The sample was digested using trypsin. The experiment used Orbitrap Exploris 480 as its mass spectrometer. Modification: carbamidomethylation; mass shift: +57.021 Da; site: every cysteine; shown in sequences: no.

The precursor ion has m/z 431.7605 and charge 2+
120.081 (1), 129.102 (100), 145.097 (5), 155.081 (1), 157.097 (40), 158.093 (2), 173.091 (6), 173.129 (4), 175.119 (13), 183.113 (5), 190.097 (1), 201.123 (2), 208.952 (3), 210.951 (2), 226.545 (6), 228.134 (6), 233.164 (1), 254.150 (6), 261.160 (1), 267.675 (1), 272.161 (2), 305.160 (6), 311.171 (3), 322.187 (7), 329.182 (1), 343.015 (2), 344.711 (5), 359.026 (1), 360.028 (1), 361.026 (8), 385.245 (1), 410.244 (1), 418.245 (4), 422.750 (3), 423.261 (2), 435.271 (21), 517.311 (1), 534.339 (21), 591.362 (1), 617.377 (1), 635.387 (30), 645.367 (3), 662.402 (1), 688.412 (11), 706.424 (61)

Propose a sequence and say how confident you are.
1. GVATVLFR, 99%

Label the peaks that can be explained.
y1 +R 175.119
y2 +F 322.187
y3 +L 435.271
y4 +V 534.339
y4++ 267.675
y5 +T 635.387
y6 +A 706.424
b2 +GV 157.097
b3 +A 228.134
b4 +T 329.182
y1-NH3 158.093
y2-NH3 305.160
y3-NH3 418.245
y4-NH3 517.311
y5-H2O 617.377
y6-H2O++ 344.711
b4-H2O 311.171
b5-H2O 410.244
a2 129.102
AT-CO internal 145.097
AT-H2O internal 155.081
AT internal 173.091
TV-CO internal 173.129
TV-H2O internal 183.113
TV internal 201.123
LF-CO internal 233.164
VAT-H2O internal 254.150
LF internal 261.160
VAT internal 272.161
ATVL internal 385.245
imm. F 120.081

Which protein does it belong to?
Ig-like domain (Group 3) (CBS1_04245, A0ABX5QRR5), residues 157 to 164.

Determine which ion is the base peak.
m/z 129.102 = a2; the first 2 residues (GV), charge 1+, minus CO.

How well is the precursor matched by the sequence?
Calculation gives m/z 431.7609, hence an error of -0.9 ppm.